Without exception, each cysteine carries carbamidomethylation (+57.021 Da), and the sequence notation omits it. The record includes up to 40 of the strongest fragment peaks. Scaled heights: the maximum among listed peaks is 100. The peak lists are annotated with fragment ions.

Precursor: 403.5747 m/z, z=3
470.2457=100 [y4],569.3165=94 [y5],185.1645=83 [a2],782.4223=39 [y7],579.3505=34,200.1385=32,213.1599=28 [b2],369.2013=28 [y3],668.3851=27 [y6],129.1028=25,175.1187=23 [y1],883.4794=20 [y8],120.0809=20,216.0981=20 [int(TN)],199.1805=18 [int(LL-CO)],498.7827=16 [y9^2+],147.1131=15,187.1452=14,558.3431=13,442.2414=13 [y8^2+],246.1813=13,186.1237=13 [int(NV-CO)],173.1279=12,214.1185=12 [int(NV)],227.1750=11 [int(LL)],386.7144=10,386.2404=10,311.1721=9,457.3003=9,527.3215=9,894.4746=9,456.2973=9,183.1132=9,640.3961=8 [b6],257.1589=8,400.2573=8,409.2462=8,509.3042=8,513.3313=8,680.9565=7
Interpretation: VLLTNVVTGHR (prob. 99%)
Modified residues: none; Calculated mass: 1207.7037 Da; Error: -1.2 ppm; Matched intensity: 65%; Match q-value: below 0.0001; Residues whose order the peaks leave open: V1-L2, G9-H10

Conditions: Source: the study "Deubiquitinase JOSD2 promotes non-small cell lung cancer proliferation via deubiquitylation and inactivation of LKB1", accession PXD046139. The sample under study is from Homo sapiens. The protease here was trypsin. Precursors were fragmented using HCD; instrument: Q Exactive Plus.